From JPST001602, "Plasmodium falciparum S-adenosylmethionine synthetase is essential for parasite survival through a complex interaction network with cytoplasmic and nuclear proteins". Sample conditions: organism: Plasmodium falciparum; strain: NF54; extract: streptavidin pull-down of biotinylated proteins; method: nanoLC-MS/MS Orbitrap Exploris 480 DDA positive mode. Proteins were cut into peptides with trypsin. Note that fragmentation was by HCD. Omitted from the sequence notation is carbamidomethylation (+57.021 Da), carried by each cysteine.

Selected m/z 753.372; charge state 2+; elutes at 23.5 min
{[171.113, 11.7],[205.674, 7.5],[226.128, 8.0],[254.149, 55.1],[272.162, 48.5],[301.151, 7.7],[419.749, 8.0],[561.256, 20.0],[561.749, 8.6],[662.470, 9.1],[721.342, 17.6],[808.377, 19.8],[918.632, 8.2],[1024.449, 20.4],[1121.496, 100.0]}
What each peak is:
721.34 y_7
808.38 y_8 +S
1024.45 y_10 +SE
1121.50 y_11 +P
561.26 y_11^2+
171.11 b_2 +GL
272.16 b_3 +T
254.15 b_3-H2O
Candidates, best first:
1) GLTLPSESPSESSSK - 0.90
Mods: none
Share of listed intensity explained: 84%
Backbone bonds with an ion: 6 of 14
Measured neutral mass: 1504.729 Da